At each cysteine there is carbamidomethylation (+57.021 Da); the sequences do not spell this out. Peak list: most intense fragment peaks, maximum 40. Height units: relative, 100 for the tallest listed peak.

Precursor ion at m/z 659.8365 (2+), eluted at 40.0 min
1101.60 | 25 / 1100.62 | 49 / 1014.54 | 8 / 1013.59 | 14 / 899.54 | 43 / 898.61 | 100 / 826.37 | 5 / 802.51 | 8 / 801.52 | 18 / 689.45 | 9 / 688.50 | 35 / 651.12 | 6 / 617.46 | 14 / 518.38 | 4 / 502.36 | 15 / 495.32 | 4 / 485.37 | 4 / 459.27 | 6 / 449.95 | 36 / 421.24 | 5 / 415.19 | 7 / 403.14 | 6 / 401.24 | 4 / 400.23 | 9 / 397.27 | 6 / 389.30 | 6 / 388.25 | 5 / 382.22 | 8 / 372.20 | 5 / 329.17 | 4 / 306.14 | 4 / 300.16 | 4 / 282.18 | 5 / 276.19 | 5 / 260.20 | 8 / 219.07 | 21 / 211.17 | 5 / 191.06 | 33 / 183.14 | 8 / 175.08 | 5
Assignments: 175.08 [y1+], 191.06 [a2+], 219.07 [b2+], 276.19 [y2+], 306.14 [b3+], 372.20 [y3-NH3+], 389.30 [y3+], 403.14 [b4-H2O+], 421.24 [b4+], 449.95 [y8++], 485.37 [y4-NH3+], 502.36 [y4+], 518.38 [b5+], 617.46 [y5+], 688.50 [y6+], 689.45 [y6+ isotope], 801.52 [y7+], 802.51 [y7+ isotope], 898.61 [y8+], 899.54 [y8+ isotope], 1013.59 [y9+], 1014.54 [y9+ isotope], 1100.62 [y10+], 1101.60 [y10+ isotope]
Top hit: SMSDPIADLLTR
Match confidence: confident
Chemical formula: C55H95N15O20S | Monoisotopic mass: 1317.6599 Da | Mass error: -1.1 ppm | Intensity explained: 83% | Residues whose order the peaks leave open: S1-M2

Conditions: Sample conditions: organism: enrichment culture (Acetobacterium wieringae and Comamonas sp.); material: cells; medium: H2/bicarbonate minimal medium; treatment: isoprene; time: 10 days. Proteolysis was carried out with trypsin. Instrument used: Orbitrap Fusion Lumos. Fragmentation used: HCD. Fragment tolerance: 0.5 m/z.